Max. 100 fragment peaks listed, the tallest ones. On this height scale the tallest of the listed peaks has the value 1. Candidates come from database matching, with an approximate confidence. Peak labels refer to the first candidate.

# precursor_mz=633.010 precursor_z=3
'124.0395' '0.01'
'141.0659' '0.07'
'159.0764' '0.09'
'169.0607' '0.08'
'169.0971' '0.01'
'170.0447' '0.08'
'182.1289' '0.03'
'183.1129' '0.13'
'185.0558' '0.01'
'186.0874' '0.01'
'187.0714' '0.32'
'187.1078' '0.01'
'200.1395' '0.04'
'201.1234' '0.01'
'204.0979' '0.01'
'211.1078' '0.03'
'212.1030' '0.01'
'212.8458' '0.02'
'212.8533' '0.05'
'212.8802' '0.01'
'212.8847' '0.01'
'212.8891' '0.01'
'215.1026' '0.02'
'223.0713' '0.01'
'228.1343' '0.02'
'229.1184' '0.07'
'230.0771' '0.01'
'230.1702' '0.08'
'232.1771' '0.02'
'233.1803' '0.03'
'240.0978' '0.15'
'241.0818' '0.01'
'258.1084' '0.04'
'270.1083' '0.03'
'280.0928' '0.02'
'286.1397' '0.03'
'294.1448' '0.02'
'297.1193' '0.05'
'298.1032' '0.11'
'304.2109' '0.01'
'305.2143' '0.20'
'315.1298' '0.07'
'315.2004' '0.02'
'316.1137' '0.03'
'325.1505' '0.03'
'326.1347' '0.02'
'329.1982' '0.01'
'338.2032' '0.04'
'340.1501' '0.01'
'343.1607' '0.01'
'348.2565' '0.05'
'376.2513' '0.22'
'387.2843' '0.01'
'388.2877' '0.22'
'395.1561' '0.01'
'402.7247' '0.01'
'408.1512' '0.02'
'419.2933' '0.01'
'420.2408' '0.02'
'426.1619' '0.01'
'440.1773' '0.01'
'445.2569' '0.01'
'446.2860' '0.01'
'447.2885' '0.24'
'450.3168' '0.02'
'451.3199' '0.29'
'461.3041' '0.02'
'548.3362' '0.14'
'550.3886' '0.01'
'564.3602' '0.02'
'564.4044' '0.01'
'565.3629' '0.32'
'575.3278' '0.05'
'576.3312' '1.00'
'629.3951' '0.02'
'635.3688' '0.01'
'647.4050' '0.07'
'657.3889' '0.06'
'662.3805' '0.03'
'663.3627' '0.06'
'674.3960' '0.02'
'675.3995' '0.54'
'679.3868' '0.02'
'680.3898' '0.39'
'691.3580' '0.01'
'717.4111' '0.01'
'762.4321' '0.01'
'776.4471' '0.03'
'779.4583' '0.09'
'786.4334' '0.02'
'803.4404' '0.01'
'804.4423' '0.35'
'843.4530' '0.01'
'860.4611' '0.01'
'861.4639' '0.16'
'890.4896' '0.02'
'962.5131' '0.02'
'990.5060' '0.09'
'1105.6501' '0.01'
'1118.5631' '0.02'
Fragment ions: int(EG-28) (159.0764), int(EG-18) (169.0607), int(EG) (187.0714), int(VD-28) (187.1078), int(QV-28) (200.1395), int(EV-28) (201.1234), int(EV-18) (211.1078), int(VD) (215.1026), int(QV) (228.1343), int(EV) (229.1184), int(DN) (230.0771), int(EQ-18) (240.0978), int(EQ) (258.1084), int(VEG) (286.1397), int(GEQ-18) (297.1193), int(EGE-18) (298.1032), intact tag (305.2143), int(GEQ) (315.1298), int(EGE) (316.1137), int(QVD) (343.1607), a1 (348.2565), b1 (376.2513), a2 (419.2933), y5-18^2 (445.2569), b2 (447.2885), y1 (451.3199), a3 (548.3362), y2 (565.3629), b3 (576.3312), a4 (647.4050), b4-18 (657.3889), y3-18 (662.3805), y3-17 (663.3627), b4 (675.3995), y3 (680.3898), y4-17 (762.4321), a5 (776.4471), y4 (779.4583), b5-18 (786.4334), b5 (804.4423), b6-18 (843.4530), b6 (861.4639), y5-17 (890.4896), a7 (962.5131), b7 (990.5060), b8 (1118.5631)
Top candidate: (tmtpro)-AAEVEGEQVDNK(tmtpro)
Probability correct: 99%
Modifications: a TMTpro tag on the N-terminus and a TMTpro tag on K12; Molecular formula: C68[13C]14H135N17[15N]4O29; Calculated monoisotopic mass: 1896.0086 Da; Cleavages seen: 11 of 11; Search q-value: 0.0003; Protein: Mitochondrial proton/calcium exchanger protein (Letm1, Q5XIN6); Residues: 451-462; Taxon: Rattus norvegicus; Precursor neutral mass: 1896.008 Da

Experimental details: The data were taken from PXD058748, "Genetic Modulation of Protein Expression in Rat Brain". The sample was sourced from Rattus norvegicus. Sample details: material: whole brain. Proteolysis was carried out with trypsin. The instrument was Orbitrap Fusion, and the fragmentation method was HCD.